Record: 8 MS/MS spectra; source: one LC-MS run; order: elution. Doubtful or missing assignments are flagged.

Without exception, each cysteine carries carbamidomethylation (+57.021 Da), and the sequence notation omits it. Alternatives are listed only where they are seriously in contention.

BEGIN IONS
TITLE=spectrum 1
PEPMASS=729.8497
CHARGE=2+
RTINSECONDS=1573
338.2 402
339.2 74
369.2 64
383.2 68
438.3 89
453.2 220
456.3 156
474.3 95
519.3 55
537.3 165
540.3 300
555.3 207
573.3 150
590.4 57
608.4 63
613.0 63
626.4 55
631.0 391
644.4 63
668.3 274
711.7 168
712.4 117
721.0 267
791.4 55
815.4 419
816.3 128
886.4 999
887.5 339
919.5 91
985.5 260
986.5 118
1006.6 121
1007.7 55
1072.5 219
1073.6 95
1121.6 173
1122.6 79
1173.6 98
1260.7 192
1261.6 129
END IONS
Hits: no peptide assigned

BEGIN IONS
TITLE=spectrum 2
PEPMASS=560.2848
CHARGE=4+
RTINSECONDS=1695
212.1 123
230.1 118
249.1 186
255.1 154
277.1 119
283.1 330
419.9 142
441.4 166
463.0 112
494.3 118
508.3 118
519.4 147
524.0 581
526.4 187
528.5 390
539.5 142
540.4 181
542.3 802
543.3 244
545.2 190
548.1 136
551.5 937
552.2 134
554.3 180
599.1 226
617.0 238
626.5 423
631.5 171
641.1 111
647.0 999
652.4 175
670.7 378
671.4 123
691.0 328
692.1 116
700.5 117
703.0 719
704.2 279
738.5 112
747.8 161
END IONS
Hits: {"GATAGSDGKLESITLHTTGHER": 0.99}
Peak annotations: y18^3 at 647.0, y11^2 at 626.5, y19^3 at 670.7, b4-H2O at 283.1, y12^2 at 691.0, y20^3 at 704.2, y5 at 599.1, y9^2 at 526.4, y13^2 at 747.8, b3 at 230.1, b11^2 at 494.3

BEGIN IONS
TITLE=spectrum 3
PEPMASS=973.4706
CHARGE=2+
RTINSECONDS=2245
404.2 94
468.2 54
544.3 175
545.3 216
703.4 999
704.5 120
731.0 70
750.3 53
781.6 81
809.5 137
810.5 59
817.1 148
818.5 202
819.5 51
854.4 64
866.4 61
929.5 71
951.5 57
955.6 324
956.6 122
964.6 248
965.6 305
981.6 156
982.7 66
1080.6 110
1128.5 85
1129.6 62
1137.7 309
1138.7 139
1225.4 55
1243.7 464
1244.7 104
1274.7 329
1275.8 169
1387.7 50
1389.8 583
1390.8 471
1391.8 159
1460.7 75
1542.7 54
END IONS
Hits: {"ALETAADHGDFN(+0.98)TVVSAAR": 0.98}
Peak annotations: y7 at 703.4, y13 at 1389.8, y13 13C at 1390.8, b12 at 1243.7, y12 at 1274.7, y11 at 1137.7, y9 at 965.6, parent-H2O^2 at 964.6, y8 at 818.5, y12 13C at 1275.8, b10 at 981.6, y16^2 at 817.1, y11 13C at 1138.7, b8 at 809.5, y7 13C at 704.5, y10 at 1080.6, b12 13C at 1244.7, y4 at 404.2, b11 at 1128.5, a8 at 781.6, y14 at 1460.7, y14^2 at 731.0, b10 13C at 982.7, b11 13C at 1129.6, b9 at 866.4, b8 13C at 810.5, b15 at 1542.7, b5-H2O at 468.2, y8 13C at 819.5

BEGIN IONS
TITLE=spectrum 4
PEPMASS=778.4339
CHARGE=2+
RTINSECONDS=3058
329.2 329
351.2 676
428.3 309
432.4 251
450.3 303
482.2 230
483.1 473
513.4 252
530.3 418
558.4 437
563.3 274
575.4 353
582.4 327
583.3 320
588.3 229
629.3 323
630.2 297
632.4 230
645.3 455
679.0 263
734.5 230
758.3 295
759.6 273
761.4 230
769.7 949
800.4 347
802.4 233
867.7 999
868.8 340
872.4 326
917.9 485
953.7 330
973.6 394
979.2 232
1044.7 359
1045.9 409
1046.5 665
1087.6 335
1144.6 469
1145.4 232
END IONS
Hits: {"IPVAMATNLN(+0.98)QALAK": 0.90, "IPVAMATNLNQ(+0.98)ALAK": 0.05}
Peak annotations for the first candidate: parent-H2O^2 at 769.7, y6 at 645.3, y5 at 530.3, y9 at 973.6, y10 at 1044.7, y8 at 872.4, y7 at 758.3, y11^2 at 588.3

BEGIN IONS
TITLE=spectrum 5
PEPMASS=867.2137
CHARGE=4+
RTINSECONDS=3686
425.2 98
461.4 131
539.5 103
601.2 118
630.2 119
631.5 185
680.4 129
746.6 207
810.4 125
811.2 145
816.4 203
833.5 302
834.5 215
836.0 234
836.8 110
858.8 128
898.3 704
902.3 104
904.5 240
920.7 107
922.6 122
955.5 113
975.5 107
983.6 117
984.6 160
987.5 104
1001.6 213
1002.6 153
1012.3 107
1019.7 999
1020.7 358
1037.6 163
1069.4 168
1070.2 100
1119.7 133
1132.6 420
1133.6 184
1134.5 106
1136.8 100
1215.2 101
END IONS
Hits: {"VLIAGHLDTVPIVDNLPSHVHTVDGEEYLVGR as its M+1 isotope": 0.55}
Peak annotations: b10 at 1019.7, y16^2 at 898.3, b10 13C at 1020.7, y8-H2O at 904.5, b16^2 at 836.0, b10-H2O at 1001.6, y22^3 at 816.4, y19^2 at 1069.4, y9 at 1037.6, b10-H2O 13C at 1002.6, b23^3 or y22-H2O^3 at 810.4, y8 at 922.6, b9 at 920.7, y10 at 1136.8

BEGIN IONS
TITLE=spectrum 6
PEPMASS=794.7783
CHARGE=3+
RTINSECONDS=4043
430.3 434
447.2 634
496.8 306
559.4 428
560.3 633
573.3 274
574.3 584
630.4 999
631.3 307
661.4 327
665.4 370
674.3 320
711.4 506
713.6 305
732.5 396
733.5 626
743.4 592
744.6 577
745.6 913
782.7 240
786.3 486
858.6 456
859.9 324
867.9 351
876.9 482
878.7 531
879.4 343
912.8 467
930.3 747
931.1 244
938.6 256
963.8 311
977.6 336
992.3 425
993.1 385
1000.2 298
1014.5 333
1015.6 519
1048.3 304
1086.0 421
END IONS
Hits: {"THTILVPQLATYQTAIAEAALR as its M+1 isotope": 0.55, "THTILVPQLATYQ(+0.98)TAIAEAALR": 0.15, "THTILVPQ(+0.98)LATYQTAIAEAALR": 0.10}
Peak annotations for the first candidate: y6 at 630.4, y7 at 743.4, y4 at 430.3, y5 at 559.4, b6 at 665.4, y6 13C at 631.3

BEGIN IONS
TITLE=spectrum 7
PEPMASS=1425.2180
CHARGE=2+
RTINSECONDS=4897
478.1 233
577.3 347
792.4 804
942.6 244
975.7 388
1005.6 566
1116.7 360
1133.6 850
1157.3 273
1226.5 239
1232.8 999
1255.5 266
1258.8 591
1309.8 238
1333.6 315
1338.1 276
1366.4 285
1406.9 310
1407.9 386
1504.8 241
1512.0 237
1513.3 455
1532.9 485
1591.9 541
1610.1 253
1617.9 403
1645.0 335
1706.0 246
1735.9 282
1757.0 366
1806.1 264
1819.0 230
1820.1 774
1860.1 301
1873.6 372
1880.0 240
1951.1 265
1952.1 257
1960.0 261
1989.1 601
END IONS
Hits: {"IFETIADAGINIDMIVQNVSQVMN(+0.98)GR": 0.85}
Peak annotations: y11 at 1232.8, y10 at 1133.6, y7 at 792.4, y18 at 1989.1, b12 at 1258.8, y9 at 1005.6, y14 at 1591.9, b15 at 1617.9, y5 at 577.3, b14 at 1504.8, y4 at 478.1, y16 at 1819.0

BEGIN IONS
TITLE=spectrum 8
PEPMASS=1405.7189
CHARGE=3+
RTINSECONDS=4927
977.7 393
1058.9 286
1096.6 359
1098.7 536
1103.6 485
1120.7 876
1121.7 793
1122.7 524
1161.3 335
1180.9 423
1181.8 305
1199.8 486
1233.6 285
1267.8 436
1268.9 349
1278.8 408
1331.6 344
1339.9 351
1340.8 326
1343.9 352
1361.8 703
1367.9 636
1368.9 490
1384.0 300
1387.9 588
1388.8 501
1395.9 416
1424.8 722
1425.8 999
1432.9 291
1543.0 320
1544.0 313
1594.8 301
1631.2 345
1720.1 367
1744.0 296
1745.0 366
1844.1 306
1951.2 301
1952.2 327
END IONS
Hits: {"RVALPDAFYAVDGMFETFLTILAEFGAFPAVIDAELHR as its M+2 isotope": 0.60}
Peak annotations: y10 at 1120.7, y11 at 1267.8, y13 at 1395.9, y11 13C at 1268.9, y14 at 1543.0, y14 13C at 1544.0

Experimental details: Origin (species): Cutibacterium granulosum DSM 20700. enzyme=trypsin. Spectra were recorded on Orbitrap Fusion Lumos using CID fragmentation. MS2 resolution: low (0.5 m/z tolerance).